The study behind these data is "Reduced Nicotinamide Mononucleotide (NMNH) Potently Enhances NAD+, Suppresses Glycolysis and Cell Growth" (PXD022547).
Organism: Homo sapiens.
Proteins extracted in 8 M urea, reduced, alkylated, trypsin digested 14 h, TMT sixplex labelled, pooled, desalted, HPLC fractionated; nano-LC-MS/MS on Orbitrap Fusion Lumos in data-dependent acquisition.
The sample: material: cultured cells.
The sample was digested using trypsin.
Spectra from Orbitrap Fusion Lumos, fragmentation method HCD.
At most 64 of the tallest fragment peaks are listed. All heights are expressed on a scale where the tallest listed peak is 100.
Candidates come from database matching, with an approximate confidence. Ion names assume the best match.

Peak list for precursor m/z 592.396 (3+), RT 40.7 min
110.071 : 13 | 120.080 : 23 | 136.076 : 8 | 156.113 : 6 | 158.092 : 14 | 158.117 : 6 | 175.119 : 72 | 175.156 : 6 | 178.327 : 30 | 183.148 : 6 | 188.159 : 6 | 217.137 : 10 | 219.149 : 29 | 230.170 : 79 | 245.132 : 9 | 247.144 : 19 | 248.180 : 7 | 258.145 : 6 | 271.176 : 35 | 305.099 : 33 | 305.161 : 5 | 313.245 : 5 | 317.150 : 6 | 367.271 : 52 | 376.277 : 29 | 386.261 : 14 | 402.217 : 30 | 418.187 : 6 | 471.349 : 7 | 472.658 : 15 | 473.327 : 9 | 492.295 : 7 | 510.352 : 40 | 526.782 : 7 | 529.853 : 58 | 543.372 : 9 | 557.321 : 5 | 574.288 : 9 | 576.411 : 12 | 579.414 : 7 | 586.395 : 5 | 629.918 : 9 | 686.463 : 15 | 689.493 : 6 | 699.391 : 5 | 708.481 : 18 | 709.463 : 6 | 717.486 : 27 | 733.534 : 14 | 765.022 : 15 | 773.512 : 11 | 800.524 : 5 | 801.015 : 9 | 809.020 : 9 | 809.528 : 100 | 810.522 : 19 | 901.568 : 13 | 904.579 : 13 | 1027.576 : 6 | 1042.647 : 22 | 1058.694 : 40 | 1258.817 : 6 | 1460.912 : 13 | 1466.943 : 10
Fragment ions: 376.277 -> y1 +K[+229.1629]; 733.534 -> y2 +K[+229.1629]; 367.271 -> y2^2+; 1058.694 -> y5 +PID; 529.853 -> y5^2+; 708.481 -> y6^2+ +K[+229.1629]; 472.658 -> y6^3+; 765.022 -> y7^2+ +I; 510.352 -> y7^3+; 543.372 -> y8^3+ +V; 247.144 -> b2 +FV; 717.486 -> b4 +IK[+229.1629]; 1042.647 -> b7 +PID; 219.149 -> a2; 689.493 -> a4; 586.395 -> p-18^3+; 120.080 -> imm(F); 230.170 -> whole tag
Candidate: FVIK[+229.1629]PIDK[+229.1629]K[+229.1629]
Match probability: 98%
Formula: C77[13C]12H150N15[15N]3O18
Bonds covered: 6 of 8
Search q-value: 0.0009
Neutral mass: 1774.166 Da
Order taken from the database: P5-D7